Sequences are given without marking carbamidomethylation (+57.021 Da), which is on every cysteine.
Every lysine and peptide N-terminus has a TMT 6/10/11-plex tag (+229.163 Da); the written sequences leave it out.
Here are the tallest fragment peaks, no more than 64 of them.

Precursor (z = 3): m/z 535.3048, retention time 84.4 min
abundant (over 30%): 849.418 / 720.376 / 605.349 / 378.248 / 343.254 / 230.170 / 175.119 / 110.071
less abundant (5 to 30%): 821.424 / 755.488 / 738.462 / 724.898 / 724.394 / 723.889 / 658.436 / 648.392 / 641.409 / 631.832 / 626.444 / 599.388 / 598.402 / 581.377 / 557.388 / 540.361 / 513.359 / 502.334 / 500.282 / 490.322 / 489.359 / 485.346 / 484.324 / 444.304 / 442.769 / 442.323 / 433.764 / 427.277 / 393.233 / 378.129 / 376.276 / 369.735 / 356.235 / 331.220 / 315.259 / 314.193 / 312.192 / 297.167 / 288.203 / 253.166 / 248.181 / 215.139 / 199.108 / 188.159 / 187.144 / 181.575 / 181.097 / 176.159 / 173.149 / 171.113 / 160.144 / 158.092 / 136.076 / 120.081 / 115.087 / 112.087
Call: IFDDEPTIIRR
Match confidence: almost certain, 99%
PTMs: only the fixed ones
Explained intensity: 75%
Bond coverage: 10 of 10
Protein match: UMP-CMP kinase 2, mitochondrial (Cmpk2, Q3U5Q7)
Residues: 294-304
Taxon: Mus musculus
Measured neutral mass: 1602.893 Da
Order taken from the database: none
What each peak is: 112.09 is imm. R-NH3, 120.08 is imm. F, 158.09 is y(1)-NH3, 171.11 is internal PT-CO, 175.12 is y(1), 181.10 is internal PT-H2O, 187.14 is internal TI-CO, 199.11 is internal PT, 215.14 is internal TI, 230.17 is cleaved tag, 312.19 is internal PTI, 314.19 is y(2)-NH3, 315.26 is a(1), 331.22 is y(2), 343.25 is b(1), 369.74 is y(6)-NH3 2+, 378.13 is internal FDD, 378.25 is y(6) 2+, 427.28 is y(3)-NH3, 433.76 is y(7)-H2O 2+, 442.77 is y(7) 2+, 444.30 is y(3), 484.32 is internal TIIR, 490.32 is b(2), 500.28 is y(8) 2+, 540.36 is y(4)-NH3, 557.39 is y(4), 581.38 is internal PTIIR, 605.35 is b(3), 641.41 is y(5)-NH3, 658.44 is y(5), 720.38 is b(4), 738.46 is y(6)-NH3, 755.49 is y(6), 821.42 is a(5), 849.42 is b(5)

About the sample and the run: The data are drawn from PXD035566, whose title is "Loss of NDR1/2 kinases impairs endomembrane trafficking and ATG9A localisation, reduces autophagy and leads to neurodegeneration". The sample comes from Mus musculus. Sample conditions: strain: C57BL/6J background; material: hippocampus; time: postnatal day 20; extract: total proteome (phospho-enrichment flow-through), high-pH reversed-phase fraction; tmt mix: 5 control and 5 Ndr1/2 double knockout hippocampi; fraction: high-pH fraction 4. Cleavage enzyme: trypsin. Instrument: Orbitrap Eclipse, HCD.